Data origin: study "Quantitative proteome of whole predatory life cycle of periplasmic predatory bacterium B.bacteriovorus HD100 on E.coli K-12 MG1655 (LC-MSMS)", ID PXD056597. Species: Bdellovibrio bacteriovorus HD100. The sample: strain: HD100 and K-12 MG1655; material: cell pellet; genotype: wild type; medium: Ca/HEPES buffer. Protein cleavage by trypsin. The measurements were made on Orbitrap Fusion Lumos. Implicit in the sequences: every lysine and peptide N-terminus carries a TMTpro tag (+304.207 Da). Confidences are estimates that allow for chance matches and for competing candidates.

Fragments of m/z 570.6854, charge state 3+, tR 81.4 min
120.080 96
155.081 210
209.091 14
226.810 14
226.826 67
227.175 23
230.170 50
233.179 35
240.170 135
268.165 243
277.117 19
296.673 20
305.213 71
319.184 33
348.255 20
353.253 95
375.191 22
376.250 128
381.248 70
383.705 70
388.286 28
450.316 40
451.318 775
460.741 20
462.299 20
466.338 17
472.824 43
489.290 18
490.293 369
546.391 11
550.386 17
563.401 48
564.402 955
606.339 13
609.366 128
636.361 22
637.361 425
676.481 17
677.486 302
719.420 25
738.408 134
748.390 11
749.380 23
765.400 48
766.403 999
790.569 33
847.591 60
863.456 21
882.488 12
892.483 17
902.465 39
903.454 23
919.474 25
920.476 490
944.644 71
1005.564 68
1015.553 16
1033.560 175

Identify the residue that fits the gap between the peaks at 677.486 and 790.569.
Between the peaks lies a gap of 113.083, matching leucine or isoleucine (L/I), for which the residue mass is 113.084.

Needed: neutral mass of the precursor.
By the relation M = (m/z − 1.00728) × 3, M is 1709.034 Da.

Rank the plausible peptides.
ANFEPGLILK (99%)

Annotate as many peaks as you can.
120.080  Imm-F
155.081  int(PG)
227.175  int(LI)
268.165  int(PGL)
277.117  int(FE)
305.213  tag ion
348.255  a1
376.250  b1
381.248  int(PGLI)
451.318  y1
462.299  a2
472.824  y6++
490.293  b2
546.391  y2-H2O
564.402  y2
609.366  a3
637.361  b3
677.486  y3
738.408  a4
748.390  b4-H2O
749.380  b4-NH3
766.403  b4
790.569  y4
847.591  y5
863.456  b5
892.483  a6
902.465  b6-H2O
903.454  b6-NH3
920.476  b6
944.644  y6
1005.564  a7
1015.553  b7-H2O
1033.560  b7

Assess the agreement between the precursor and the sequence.
With a calculated m/z of 570.6864, the error comes to -1.7 ppm.